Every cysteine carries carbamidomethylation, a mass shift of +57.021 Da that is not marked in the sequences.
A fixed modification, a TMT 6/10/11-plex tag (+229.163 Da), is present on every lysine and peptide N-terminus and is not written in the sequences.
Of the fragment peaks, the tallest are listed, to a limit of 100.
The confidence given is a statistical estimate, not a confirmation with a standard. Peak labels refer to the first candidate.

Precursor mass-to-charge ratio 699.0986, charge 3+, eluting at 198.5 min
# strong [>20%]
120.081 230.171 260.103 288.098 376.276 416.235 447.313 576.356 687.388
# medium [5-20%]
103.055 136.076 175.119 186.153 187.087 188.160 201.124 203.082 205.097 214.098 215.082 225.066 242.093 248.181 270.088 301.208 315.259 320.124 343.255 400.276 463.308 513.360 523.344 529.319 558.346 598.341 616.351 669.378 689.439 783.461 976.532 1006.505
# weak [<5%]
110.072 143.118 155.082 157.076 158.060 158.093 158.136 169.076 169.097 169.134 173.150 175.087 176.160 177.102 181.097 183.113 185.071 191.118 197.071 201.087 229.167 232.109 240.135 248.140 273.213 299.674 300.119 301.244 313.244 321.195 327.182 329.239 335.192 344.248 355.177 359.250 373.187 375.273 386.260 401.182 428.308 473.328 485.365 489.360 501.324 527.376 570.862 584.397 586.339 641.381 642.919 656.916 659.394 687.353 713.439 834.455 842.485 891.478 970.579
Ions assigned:
y1: 376.276
y2: 523.344
y4: 783.461
y5++: 570.862
b1: 343.255
b2: 400.276
b3: 513.360
b4: 584.397
b5: 713.439
b6: 842.485
b8++: 656.916
y1-NH3: 359.250
y3-NH3: 669.378
y3-NH3++: 335.192
a1: 315.259
a3: 485.365
imm(F): 120.081
imm(Y): 136.076
tag ion: 230.171
Best match: IGLAEELKPYFK
Confidence in the match: near certain, 99%
Chemical formula: C92[13C]12H166N17[15N]3O24 | Mass error: +2.0 ppm | Bond coverage: 10 of 11

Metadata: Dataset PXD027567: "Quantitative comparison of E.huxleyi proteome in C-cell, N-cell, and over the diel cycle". Sample: Emiliania huxleyi. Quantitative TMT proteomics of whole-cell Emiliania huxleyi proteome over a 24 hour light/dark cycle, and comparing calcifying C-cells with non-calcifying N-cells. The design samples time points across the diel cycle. The digesting enzyme was trypsin. Instrument: Q Exactive HF; fragmentation: HCD.